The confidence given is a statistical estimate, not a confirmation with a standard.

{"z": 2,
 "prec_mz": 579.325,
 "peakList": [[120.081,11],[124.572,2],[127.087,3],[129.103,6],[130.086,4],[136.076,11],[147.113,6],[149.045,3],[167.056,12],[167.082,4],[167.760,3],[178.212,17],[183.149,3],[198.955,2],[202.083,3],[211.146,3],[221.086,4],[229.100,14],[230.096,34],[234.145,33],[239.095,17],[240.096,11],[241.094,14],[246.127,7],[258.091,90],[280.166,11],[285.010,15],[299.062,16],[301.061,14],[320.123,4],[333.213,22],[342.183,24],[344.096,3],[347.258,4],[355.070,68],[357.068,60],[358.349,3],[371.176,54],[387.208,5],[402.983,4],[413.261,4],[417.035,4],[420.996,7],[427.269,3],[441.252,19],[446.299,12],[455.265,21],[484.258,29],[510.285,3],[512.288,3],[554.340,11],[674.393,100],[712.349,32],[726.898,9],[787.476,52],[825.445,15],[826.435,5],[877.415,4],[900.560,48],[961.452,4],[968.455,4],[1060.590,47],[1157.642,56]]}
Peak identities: 674.393 = y6 | 258.091 = b2 | 1157.642 = precursor | 371.176 = b3 | 787.476 = y7 | 900.560 = y8 | 1060.590 = y9 | 230.096 = a2 | 234.145 = y2 | 712.349 = b6 | 484.258 = b4 | 342.183 = internal LPM | 333.213 = y3 | 441.252 = internal PMIV | 825.445 = b7 | 229.100 = internal PM | 446.299 = y4 | 280.166 = y5-H2O++ | 129.103 = y1-H2O | 147.113 = y1 | 387.208 = internal C(cam)IL | 130.086 = y1-NH3 | 183.149 = internal LP-CO | 211.146 = internal LP
Rank 1: PC(cam)ILPMIVSK
Confidence: 99%
Other candidates: none found
Formula: C52H92N12O13S2
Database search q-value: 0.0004
Residues the ladder does not order: P5-M6

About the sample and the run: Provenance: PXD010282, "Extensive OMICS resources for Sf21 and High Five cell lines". Species in the dataset: Spodoptera frugiperda and Trichoplusia ni. The sample: strain: High Five; material: cells; extract: tryptic peptides, high pH reversed-phase prefractionated; method: MaxQuant Andromeda peak list, HCD FTMS. Digestion: trypsin. Fragment peaks have been charge-reduced to 1+ wherever their charge could be determined.